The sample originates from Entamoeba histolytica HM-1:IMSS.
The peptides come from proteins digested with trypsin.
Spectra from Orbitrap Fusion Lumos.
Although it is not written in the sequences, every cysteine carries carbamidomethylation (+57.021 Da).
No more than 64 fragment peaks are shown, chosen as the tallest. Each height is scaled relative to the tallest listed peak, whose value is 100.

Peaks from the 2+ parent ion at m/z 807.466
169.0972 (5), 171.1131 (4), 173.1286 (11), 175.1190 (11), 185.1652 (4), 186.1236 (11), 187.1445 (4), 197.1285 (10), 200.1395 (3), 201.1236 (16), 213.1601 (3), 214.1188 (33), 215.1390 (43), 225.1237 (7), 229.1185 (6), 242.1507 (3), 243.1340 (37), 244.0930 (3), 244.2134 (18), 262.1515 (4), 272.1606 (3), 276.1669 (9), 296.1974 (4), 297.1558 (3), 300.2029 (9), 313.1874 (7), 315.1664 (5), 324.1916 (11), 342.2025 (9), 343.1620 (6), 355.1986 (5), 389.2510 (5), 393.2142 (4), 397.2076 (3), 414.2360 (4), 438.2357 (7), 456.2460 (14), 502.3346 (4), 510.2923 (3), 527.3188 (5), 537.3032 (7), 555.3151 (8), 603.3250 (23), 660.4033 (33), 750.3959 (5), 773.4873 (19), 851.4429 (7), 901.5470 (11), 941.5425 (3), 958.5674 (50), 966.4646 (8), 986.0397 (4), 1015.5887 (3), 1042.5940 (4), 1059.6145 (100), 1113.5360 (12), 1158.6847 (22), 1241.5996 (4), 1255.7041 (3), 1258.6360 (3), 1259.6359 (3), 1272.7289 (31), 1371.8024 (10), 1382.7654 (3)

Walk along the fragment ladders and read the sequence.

With m/z 807.466 and charge 2+, the precursor has a neutral mass of 1612.917 Da.

y ions, from the C-terminus, starting at water plus a proton (19.018):
y1 175.1190: +156.1012 = R
y2 276.1669: +101.0479 = T
y3 389.2510: +113.0841 = L/I
y4 502.3346: +113.0836 = L/I
y6 660.4033: +158.0687 = possibly A + S, or G + T
y7 773.4873: +113.0840 = L/I
y8 901.5470: +128.0597 = Q
y9 958.5674: +57.0204 = G
y10 1059.6145: +101.0471 = T
y11 1158.6847: +99.0702 = V
y12 1272.7289: +114.0442 = N
y13 1371.8024: +99.0735 = V
Gap between the last y ion and the whole peptide (MH+): 242.12 = possibly E + L/I, or K + N

b series, reading in from the N-terminus, initial value a proton (1.007):
b2 243.1340: +242.1267 = possibly E + L/I, or K + N
b3 342.2025: +99.0685 = V
b4 456.2460: +114.0435 = N
b5 555.3151: +99.0691 = V

That gives {242.1267}VNVTGQL{158.0687}LLTR; these steps do not settle the rest. Read L as L or I.

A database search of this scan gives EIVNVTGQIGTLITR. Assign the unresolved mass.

EI weighs 242.127, for the gap of 242.1267.
GT weighs 158.069, for the gap of 158.0687.
The whole peptide comes to 1612.915 Da, against 1612.917 measured.

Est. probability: 99%
Marked peaks: 175.1190 y1; 276.1669 y2; 389.2510 y3; 502.3346 y4; 660.4033 y6; 773.4873 y7; 901.5470 y8; 958.5674 y9; 1059.6145 y10; 1158.6847 y11; 1272.7289 y12; 1371.8024 y13; 243.1340 b2; 342.2025 b3; 456.2460 b4; 555.3151 b5; 941.5425 y9-17; 1042.5940 y10-17; 1255.7041 y12-17; 225.1237 b2-18; 324.1916 b3-18; 438.2357 b4-18; 537.3032 b5-18; 215.1390 a2; 527.3188 a5; 171.1131 int IG; 173.1286 int VT-28; 185.1652 int IV-28; 186.1236 int VN-28; 201.1236 int VT; 213.1601 int IV; 214.1188 int VN; 242.1507 int QI; 272.1606 int IGT; 297.1558 int NVT-18; 313.1874 int VNV; 315.1664 int NVT; 414.2360 int VNVT